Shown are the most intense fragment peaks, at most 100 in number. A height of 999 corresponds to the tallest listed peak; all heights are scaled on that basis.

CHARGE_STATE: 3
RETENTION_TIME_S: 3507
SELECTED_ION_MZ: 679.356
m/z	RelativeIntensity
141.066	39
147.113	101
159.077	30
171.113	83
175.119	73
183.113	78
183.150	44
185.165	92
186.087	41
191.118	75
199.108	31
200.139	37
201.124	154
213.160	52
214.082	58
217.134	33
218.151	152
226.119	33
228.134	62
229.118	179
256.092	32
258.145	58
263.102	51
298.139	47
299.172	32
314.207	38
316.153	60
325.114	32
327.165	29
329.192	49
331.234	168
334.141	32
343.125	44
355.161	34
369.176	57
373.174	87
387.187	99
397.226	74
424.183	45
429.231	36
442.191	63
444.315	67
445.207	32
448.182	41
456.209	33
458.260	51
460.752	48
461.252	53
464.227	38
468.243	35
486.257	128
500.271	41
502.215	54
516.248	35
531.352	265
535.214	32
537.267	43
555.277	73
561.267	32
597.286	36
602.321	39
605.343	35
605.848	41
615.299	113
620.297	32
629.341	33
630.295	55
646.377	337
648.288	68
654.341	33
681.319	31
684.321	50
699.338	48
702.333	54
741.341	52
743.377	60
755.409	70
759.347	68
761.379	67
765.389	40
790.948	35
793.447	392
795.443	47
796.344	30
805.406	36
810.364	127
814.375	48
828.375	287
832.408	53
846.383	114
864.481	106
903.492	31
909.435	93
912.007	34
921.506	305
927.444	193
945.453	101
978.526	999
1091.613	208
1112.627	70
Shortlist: {"LDTGVESGSVIGGAFDSLLAK": "near certain"}
Monoisotopic mass: 2035.0474 Da
Matched intensity: 70%
Bond coverage: 18 of 20
Precursor neutral mass: 2035.046 Da
Annotation: {"147.113": "y(1)", "218.151": "y(2)", "331.234": "y(3)", "444.315": "y(4)", "531.352": "y(5)", "646.377": "y(6)", "793.447": "y(7)", "397.226": "y(7) 2+", "864.481": "y(8)", "921.506": "y(9)", "461.252": "y(9) 2+", "978.526": "y(10)", "1091.613": "y(11)", "229.118": "b(2)", "387.187": "b(4)", "486.257": "b(5)", "615.299": "b(6)", "702.333": "b(7)", "759.347": "b(8)", "846.383": "b(9)", "945.453": "b(10)", "200.139": "y(2)-H2O", "314.207": "y(3)-NH3", "903.492": "y(9)-H2O", "369.176": "b(4)-H2O", "468.243": "b(5)-H2O", "597.286": "b(6)-H2O", "684.321": "b(7)-H2O", "741.341": "b(8)-H2O", "828.375": "b(9)-H2O", "927.444": "b(10)-H2O", "201.124": "a(2)", "458.260": "a(5)", "141.066": "internal-TG-H2O", "159.077": "internal-TG", "171.113": "internal-IG", "185.165": "internal-VI-CO", "186.087": "internal-GGA", "213.160": "internal-VI", "228.134": "internal-IGG", "258.145": "internal-TGV", "263.102": "internal-FD", "298.139": "internal-VES-H2O", "299.172": "internal-IGGA", "316.153": "internal-VES", "334.141": "internal-AFD", "373.174": "internal-DTGV", "429.231": "internal-DSLL"}

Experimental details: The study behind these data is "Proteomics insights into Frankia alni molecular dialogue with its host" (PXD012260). Sample source (organism): Frankia alni ACN14a. Sample conditions: strain: ACN14a. Enzyme used for proteolysis: trypsin. The peptides were measured on Q Exactive.